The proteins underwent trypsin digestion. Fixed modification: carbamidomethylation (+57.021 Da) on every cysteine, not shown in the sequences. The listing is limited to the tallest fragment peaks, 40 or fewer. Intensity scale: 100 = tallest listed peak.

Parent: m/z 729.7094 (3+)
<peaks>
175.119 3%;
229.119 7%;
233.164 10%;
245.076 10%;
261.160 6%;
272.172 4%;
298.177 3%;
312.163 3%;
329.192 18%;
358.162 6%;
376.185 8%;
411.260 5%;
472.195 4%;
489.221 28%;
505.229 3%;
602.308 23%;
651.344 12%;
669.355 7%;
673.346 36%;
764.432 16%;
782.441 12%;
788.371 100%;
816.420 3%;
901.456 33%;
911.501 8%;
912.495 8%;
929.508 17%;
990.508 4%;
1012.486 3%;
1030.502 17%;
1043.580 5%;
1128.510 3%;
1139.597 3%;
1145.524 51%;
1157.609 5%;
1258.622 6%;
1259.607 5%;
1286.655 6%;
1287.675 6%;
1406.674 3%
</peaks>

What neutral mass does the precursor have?
The value is 2186.106 Da, the product of (m/z − 1.00728) and 3.

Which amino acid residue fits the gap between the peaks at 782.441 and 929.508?
The gap equals 147.067 and corresponds to phenylalanine (F), which has a residue mass of 147.068.

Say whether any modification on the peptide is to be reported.
No modification to report.

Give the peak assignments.
175.119 = y1, 229.119 = int. ID, 233.164 = int. IF-28, 245.076 = int. DE, 261.160 = int. IF, 272.172 = y2, 298.177 = int. PSI, 312.163 = y3-17, 329.192 = y3, 358.162 = int. IDE, 376.185 = int. FID, 411.260 = int. PSII, 472.195 = y4-17, 489.221 = y4, 505.229 = int. FIDE, 602.308 = y5, 651.344 = b6-18, 669.355 = b6, 673.346 = y6, 764.432 = b7-18, 782.441 = b7, 788.371 = y7, 816.420 = y14^2, 901.456 = y8, 911.501 = b8-18, 929.508 = b8, 1012.486 = y9-18, 1030.502 = y9, 1139.597 = b10-18, 1145.524 = y10, 1157.609 = b10, 1286.655 = b11

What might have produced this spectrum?
ENKPSIIFIDEIDALCGPR, 99%

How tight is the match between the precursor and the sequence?
The deviation from the calculated m/z of 729.7087 is +1.0 ppm.

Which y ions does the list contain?
y1, y2, y3, y4, y5, y6, y7, y8, y9, y10 and y14.

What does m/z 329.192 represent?
For m/z 329.192, the assignment is y3: the last 3 residues (GPR), charge 1+.

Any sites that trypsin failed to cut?
No.